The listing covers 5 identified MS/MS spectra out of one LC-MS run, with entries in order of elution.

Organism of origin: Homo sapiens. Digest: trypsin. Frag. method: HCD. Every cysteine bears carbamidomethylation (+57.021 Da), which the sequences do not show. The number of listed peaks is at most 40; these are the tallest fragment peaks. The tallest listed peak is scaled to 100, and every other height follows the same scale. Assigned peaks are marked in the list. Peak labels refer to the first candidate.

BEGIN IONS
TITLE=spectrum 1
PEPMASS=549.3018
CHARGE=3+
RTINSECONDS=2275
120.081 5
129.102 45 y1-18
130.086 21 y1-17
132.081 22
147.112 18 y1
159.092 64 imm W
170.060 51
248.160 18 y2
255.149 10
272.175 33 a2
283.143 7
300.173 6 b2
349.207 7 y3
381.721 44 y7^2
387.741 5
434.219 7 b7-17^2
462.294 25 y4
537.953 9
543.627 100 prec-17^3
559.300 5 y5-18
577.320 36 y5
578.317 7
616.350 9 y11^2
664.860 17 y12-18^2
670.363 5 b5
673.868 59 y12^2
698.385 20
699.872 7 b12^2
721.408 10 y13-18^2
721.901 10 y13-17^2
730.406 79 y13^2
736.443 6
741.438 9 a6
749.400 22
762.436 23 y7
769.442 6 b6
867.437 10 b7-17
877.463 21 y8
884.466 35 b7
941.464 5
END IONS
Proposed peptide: WLDRVVDGKDLTTK, 99%
Modified residues: none; Molecular formula: C73H120N20O23; Precursor error: +0.0 ppm; Bonds covered: 11 of 13; Source protein: Fanconi anemia group D2 protein (FANCD2, Q9BXW9); Residues: 182-195; Measured neutral mass: 1644.884 Da

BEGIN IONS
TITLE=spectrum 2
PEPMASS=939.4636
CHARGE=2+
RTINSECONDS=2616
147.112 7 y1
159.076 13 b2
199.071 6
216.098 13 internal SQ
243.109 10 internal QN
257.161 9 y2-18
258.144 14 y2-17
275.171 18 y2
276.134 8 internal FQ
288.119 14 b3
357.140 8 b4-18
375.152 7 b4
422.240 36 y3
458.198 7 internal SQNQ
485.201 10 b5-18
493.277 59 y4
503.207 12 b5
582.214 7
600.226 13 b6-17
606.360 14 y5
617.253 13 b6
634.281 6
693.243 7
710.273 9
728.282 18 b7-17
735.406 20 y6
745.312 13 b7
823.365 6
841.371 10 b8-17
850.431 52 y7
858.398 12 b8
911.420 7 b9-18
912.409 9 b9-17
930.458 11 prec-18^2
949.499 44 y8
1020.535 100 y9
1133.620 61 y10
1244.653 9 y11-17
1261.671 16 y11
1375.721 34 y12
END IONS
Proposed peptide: TGESQNQLAVDQ(+0.98)IAFQK, 99%
Modified residues: deamidation on Q12; Molecular formula: C80H128N22O30; Precursor error: -2.1 ppm; Bonds covered: 15 of 16; Source protein: Fanconi anemia group D2 protein (FANCD2, Q9BXW9); Residues: 61-77; Measured neutral mass: 1876.913 Da

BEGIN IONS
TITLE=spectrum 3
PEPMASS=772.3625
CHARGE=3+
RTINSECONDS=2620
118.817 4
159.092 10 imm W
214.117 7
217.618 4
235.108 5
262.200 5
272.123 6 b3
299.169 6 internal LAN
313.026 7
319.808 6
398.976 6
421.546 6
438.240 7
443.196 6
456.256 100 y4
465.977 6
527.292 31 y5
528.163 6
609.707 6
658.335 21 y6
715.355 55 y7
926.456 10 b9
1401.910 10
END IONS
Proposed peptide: EAALANQEVWEETQGMAPPSR isolated at M+1, 90%
Modified residues: none; Molecular formula: C98H152N28O35S; Bonds covered: 6 of 20; Source protein: HAUS augmin-like complex subunit 8 (HAUS8, Q9BT25); Residues: 325-345; Measured neutral mass: 2314.066 Da (M+1 peak)

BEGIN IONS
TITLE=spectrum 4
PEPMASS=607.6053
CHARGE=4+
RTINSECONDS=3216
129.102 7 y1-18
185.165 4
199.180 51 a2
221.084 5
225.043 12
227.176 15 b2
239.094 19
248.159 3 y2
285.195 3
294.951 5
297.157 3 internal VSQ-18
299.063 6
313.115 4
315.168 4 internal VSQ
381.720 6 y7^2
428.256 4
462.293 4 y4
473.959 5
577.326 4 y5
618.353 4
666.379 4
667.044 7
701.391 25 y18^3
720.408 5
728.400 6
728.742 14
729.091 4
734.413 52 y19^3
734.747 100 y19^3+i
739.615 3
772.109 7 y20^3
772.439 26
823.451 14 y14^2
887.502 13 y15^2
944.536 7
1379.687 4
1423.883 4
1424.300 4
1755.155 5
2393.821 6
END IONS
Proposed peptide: LIVSQLKWLDRVVDGKDLTTK, 90%
Modified residues: none; Molecular formula: C110H187N29O32; Precursor error: +1.0 ppm; Bonds covered: 9 of 20; Source protein: Fanconi anemia group D2 protein (FANCD2, Q9BXW9); Residues: 175-195; Measured neutral mass: 2426.392 Da

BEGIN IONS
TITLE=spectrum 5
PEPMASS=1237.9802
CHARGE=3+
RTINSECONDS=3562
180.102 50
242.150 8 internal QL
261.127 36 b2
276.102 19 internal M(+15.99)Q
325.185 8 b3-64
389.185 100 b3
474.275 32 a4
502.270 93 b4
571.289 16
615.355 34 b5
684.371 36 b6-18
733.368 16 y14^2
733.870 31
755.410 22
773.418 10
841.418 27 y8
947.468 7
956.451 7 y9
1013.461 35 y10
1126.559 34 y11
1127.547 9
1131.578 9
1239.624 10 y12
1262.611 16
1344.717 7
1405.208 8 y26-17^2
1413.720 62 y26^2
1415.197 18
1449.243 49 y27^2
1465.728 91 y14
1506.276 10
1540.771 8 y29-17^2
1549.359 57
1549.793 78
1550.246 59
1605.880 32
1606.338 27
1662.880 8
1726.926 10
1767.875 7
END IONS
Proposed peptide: IM(+15.99)QLISIAPENLQHDIITSLPEILGDSQHADVGK, 90%
Modified residues: oxidation on M2; Molecular formula: C162H267N43O54S; Precursor error: -0.0 ppm; Bonds covered: 12 of 33; Source protein: Fanconi anemia group D2 protein (FANCD2, Q9BXW9); Residues: 196-229; Measured neutral mass: 3710.919 Da